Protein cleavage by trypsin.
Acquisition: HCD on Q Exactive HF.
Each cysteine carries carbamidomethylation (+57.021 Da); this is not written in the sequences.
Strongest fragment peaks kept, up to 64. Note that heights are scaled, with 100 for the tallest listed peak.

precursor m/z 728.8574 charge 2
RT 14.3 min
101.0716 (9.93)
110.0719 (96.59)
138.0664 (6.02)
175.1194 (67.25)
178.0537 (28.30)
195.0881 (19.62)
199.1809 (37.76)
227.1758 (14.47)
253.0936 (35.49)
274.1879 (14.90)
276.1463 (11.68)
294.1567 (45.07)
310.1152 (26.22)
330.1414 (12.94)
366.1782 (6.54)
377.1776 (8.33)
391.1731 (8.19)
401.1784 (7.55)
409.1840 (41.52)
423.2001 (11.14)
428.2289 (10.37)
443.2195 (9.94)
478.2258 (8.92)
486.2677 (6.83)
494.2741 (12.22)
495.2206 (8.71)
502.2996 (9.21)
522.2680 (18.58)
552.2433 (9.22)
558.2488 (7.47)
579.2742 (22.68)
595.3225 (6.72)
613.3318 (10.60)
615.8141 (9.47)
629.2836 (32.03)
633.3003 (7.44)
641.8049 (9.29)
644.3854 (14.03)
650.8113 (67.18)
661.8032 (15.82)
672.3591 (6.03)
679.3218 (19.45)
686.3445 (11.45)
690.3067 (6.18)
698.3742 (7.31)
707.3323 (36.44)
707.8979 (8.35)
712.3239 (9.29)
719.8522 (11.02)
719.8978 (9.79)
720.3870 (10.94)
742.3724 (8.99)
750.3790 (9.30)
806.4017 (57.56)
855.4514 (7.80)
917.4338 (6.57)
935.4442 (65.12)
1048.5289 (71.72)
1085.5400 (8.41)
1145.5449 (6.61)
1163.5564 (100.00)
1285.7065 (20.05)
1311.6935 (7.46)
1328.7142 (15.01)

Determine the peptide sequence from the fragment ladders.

The precursor at m/z 728.8574, charge 2+, has a neutral mass of 1455.700 Da.

y series, C-terminal end first, starting from the mass of water plus a proton (19.018):
y1 175.1194: +156.1016 = R
y3 377.1776: +202.0582 = possibly A + M, or D + S
y4 478.2258: +101.0482 = T
y5 579.2742: +101.0484 = T
y6 707.3323: +128.0581 = Q
y7 806.4017: +99.0694 = V
y8 935.4442: +129.0425 = E
y9 1048.5289: +113.0847 = L/I
y10 1163.5564: +115.0275 = D
Gap between the last y ion and the whole peptide (MH+): 293.15 = possibly H + R

Start at 1.007 (a proton) and follow the b series from the N-terminus:
b(n) 294.1567: +293.1494 = possibly H + R
b(n) 409.1840: +115.0273 = D
b(n) 522.2680: +113.0840 = L/I
b(n) 750.3790: +228.1110 = possibly D + L/I, or E + V, or M + P

These steps get as far as (293.1494 Da)DLEVQTT(202.0582 Da)R, leaving the gaps open. Mass does not tell L from I, so L stands for either.

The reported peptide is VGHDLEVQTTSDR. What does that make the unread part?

VGH accounts for the 293.1494 gap (calc. 293.149).
SD accounts for the 202.0582 gap (calc. 202.059).
Its calculated mass is 1455.695 Da, and the precursor gives 1455.700.

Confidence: confident, 99%
Fragment assignments: 101.0716 [imm(Q)], 110.0719 [imm(H)], 175.1194 [y1], 195.0881 [internal GH], 253.0936 [internal HD], 276.1463 [b3-H2O], 294.1567 [b3], 310.1152 [internal GHD], 366.1782 [internal HDL], 377.1776 [y3], 391.1731 [b4-H2O], 409.1840 [b4], 423.2001 [internal GHDL], 478.2258 [y4], 494.2741 [a5], 495.2206 [internal HDLE], 522.2680 [b5], 579.2742 [y5], 633.3003 [b6-H2O], 641.8049 [b12 2+], 650.8113 [y11 2+], 679.3218 [y12 2+], 690.3067 [y6-NH3], 707.3323 [y6], 719.8522 [precursor-H2O 2+], 750.3790 [b7], 806.4017 [y7], 917.4338 [y8-H2O], 935.4442 [y8], 1048.5289 [y9], 1145.5449 [y10-H2O], 1163.5564 [y10]